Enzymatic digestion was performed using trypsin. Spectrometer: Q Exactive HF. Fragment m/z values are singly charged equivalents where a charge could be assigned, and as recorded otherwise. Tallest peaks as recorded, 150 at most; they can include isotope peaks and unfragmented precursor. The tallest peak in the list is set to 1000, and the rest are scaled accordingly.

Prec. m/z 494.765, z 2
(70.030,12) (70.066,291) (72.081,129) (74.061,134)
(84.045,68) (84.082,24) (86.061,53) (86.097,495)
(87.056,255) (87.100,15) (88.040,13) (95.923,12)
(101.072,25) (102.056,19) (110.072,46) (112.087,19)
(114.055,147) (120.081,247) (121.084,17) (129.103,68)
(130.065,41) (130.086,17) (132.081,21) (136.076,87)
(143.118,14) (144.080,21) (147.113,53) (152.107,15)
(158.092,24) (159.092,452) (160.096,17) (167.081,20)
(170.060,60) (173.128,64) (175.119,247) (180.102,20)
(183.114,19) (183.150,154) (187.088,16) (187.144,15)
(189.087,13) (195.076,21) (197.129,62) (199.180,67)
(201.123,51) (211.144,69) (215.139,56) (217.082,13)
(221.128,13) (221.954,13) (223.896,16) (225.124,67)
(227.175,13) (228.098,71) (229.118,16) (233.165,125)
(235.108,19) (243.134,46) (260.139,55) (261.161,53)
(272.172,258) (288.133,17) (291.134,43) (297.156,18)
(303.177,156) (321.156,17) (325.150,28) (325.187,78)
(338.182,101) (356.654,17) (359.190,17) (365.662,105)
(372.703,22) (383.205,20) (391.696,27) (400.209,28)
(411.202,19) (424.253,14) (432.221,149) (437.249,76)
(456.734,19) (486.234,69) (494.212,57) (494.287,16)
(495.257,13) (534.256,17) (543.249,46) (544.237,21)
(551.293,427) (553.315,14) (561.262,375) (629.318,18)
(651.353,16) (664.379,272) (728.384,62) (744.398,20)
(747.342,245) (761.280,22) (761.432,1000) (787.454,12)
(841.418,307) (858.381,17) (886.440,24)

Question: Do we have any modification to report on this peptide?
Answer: Yes. Present: acetylation on the N-terminus.

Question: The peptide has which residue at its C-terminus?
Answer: Arginine, written R.

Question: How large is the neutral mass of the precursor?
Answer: 987.515 Da [(m/z − 1.00728) × 2].

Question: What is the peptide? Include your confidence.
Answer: (+42.01)-ANPLNVYR
Probability: 99%
Other candidates: -

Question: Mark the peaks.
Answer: 175.119 y(1), 338.182 y(2), 437.249 y(3), 551.293 y(4), 664.379 y(5), 761.432 y(6), 114.055 b(1), 228.098 b(2), 325.150 b(3), 651.353 b(6), 158.092 y(1)-NH3, 321.156 y(2)-NH3, 744.398 y(6)-NH3, 372.703 y(6)-NH3^2, 86.061 a(1), 297.156 a(3), 183.150 internal-PL-CO, 211.144 internal-PL, 325.187 internal-NPL, 424.253 internal-PLNV, 70.066 immonium P, 72.081 immonium V, 86.097 immonium L/I, 87.056 immonium N, 112.087 immonium R-NH3, 136.076 immonium Y, 87.100 immonium L/I isotope

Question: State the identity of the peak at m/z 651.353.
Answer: The signal at m/z 651.353 is annotated b(6): the first 6 residues (ANPLNV), charge 1+.

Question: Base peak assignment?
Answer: mz=761.432; ion=y(6); description=the last 6 residues (PLNVYR), charge 1+

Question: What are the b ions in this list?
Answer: b1, b2, b3 and b6.

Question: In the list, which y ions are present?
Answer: y1, y2, y3, y4, y5 and y6.